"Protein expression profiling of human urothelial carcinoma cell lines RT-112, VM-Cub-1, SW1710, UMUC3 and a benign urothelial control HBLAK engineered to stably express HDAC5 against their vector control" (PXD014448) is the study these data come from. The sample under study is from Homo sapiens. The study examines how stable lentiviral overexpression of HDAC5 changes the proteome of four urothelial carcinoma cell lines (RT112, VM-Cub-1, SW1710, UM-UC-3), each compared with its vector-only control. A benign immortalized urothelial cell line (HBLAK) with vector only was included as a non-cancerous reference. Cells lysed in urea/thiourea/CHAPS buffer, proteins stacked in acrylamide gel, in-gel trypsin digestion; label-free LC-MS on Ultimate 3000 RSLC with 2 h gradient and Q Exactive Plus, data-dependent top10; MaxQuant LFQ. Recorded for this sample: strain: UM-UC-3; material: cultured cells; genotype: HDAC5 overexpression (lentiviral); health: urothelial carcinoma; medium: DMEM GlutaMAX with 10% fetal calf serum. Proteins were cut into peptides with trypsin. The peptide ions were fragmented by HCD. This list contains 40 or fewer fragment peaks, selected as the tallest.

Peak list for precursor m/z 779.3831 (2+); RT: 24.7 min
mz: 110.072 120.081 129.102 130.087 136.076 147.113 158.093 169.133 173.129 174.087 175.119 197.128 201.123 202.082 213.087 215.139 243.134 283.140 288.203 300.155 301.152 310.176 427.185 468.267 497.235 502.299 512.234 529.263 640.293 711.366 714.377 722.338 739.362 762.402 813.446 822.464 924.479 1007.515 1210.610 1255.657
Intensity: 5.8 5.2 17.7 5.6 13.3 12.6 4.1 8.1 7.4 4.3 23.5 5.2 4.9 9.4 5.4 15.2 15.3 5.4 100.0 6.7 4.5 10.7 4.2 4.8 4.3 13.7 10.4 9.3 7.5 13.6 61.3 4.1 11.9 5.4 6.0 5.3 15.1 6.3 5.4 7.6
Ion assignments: 158.093 y1-NH3 | 169.133 VP-CO internal | 175.119 y1 | 197.128 VP internal | 213.087 PD internal | 215.139 a2 | 243.134 b2 | 288.203 y2 | 300.155 b3 | 427.185 PDVD internal | 502.299 y4 | 714.377 y6 | 813.446 y7 | 924.479 y8-NH3
Candidates, best first: {"IEGEM[Carbamidomethyl]QVPDVDIR": "40%", "[Carbamidomethyl]-IEGEMQVPDVDIR": "20%", "IEGE[Carbamidomethyl]MQVPDVDIR": "10%", "anything else": "30%"}
Positional isomers that this scan does not fully resolve.
Measured neutral mass: 1556.752 Da